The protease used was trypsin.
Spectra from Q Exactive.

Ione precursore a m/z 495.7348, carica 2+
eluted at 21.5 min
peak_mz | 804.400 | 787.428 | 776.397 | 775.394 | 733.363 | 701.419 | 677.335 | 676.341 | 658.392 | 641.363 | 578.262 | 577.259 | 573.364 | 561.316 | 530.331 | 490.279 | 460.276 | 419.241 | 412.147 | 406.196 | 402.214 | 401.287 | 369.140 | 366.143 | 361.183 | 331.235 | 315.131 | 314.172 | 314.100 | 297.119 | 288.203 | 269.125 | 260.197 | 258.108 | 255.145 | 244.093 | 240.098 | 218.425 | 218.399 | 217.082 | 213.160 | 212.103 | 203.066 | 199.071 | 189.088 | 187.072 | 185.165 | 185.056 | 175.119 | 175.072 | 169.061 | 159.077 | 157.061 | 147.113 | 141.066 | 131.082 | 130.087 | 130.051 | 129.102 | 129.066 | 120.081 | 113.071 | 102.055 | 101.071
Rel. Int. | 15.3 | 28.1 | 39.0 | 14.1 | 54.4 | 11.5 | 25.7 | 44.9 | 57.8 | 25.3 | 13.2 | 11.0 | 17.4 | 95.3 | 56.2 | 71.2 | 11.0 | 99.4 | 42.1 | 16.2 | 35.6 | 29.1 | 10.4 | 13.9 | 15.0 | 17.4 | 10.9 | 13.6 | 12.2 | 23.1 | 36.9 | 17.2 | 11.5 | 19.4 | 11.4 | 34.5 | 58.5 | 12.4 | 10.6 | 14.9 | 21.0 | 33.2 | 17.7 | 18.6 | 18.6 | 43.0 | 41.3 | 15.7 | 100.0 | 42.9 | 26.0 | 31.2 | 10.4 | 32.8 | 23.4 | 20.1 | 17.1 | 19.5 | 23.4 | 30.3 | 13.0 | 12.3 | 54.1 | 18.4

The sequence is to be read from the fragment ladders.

Taking the precursor at m/z 495.7348 with its charge of 2+, we get a neutral mass of 989.455 Da.

Reading the y ions from the C-terminus, with water plus a proton (19.018) as the start:
y1 175.119: +156.101 = R
y3 419.241: +244.122 = a mass that would fit F + P, or L/I + M
y4 490.279: +71.038 = A
y5 561.316: +71.037 = A
y6 676.341: +115.025 = D
y7 733.363: +57.022 = G
y8 804.400: +71.037 = A
Going from the last y ion to the whole peptide (MH+): 186.06 = a mass that would fit W, or A + D, or E + G

b-ion ladder, read starting at the N-terminus, from a single proton (1.007):
b(n) 187.072: +186.065 = a mass that would fit W, or A + D, or E + G
b(n) 258.108: +71.036 = A
b(n) 315.131: +57.023 = G

From these steps alone: {186.065}AGDAA{244.122}R.

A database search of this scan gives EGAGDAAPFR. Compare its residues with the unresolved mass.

EG weighs 186.064, for the gap of 186.065.
PF weighs 244.121, for the gap of 244.122.
Its calculated mass is 989.457 Da, and the precursor gives 989.455.

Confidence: confident
Fragment annotation: [(101.071, "internal-GA-CO"), (102.055, "a1+"), (120.081, "imm F"), (129.066, "internal-GA"), (159.077, "a2+"), (169.061, "b2-H2O+"), (175.119, "y1+"), (187.072, "b2+"), (240.098, "b3-H2O+"), (244.093, "internal-AGD"), (258.108, "b3+"), (297.119, "b4-H2O+"), (315.131, "b4+"), (402.214, "y3-NH3+"), (412.147, "b5-H2O+"), (419.241, "y3+"), (490.279, "y4+"), (561.316, "y5+"), (676.341, "y6+"), (733.363, "y7+"), (804.400, "y8+")]
Likely co-fragmented peptide: ASEQLEAIK (2+, m/z 494.77): y1+ 147.113, y2+ 260.197, y3+ 331.235, y4+ 460.276, y5+ 573.364, y6+ 701.419